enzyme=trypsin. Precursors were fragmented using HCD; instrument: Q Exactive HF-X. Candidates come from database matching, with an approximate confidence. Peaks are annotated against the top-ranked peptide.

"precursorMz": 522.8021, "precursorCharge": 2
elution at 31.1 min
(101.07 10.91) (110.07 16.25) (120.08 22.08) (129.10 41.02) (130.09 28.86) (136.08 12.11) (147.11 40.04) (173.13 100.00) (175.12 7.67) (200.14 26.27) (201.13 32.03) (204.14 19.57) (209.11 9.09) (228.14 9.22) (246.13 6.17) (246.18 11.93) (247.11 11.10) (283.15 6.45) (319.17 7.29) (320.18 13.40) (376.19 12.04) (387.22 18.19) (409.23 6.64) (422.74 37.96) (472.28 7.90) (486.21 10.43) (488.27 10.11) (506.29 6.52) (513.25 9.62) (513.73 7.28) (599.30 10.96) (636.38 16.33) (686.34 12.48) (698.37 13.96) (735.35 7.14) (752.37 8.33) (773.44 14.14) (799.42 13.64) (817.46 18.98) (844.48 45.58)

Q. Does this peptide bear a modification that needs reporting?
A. No, none to report.

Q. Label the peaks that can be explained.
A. 110.07 = Imm-H, 129.10 = y1-H2O, 130.09 = y1-NH3, 136.08 = Imm-Y, 147.11 = y1, 173.13 = a2, 201.13 = b2, 209.11 = int AH, 246.18 = y2, 387.22 = y6(2+), 422.74 = y7(2+), 472.28 = y8(2+), 486.21 = int AHNY, 636.38 = y5, 686.34 = b6, 773.44 = y6, 799.42 = b7, 844.48 = y7

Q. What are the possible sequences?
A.
1) TVAHNYLVK: 99%

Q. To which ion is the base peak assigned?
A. The ion a2 accounts for m/z 173.13: the first 2 residues (TV), charge 1+, minus CO.

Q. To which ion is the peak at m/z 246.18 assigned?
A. The peak at m/z 246.18 belongs to y2, i.e. the last 2 residues (VK), charge 1+.

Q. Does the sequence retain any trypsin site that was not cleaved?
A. Missed cleavages: none.